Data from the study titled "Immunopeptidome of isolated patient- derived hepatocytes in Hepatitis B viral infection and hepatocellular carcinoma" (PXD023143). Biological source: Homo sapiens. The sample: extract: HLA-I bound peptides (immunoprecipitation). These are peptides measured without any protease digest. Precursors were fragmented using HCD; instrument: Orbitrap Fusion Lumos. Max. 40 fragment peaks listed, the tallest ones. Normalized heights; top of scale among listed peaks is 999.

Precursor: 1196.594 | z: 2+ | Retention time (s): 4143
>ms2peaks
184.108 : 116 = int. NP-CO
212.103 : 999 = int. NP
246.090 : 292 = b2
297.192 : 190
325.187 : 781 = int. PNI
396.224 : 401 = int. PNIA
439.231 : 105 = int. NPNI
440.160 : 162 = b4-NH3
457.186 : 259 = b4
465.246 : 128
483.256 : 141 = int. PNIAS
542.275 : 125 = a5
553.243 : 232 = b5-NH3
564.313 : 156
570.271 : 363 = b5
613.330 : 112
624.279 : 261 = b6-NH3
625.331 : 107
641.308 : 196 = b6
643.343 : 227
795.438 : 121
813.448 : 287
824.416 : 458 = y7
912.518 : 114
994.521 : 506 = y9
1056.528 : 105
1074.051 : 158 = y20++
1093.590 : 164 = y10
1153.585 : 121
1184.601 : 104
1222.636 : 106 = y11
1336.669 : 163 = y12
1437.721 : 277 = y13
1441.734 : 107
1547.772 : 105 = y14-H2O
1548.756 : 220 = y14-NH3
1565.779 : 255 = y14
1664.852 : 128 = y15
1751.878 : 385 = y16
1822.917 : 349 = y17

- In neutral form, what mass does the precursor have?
  With 1.00728 as the proton mass, (m/z − 1.00728) × 2 = 2391.173 Da.

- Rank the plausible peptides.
  1) MNPNIASVQTNEVGLKQADTVY [firm]

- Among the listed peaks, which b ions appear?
  b2, b4, b5 and b6.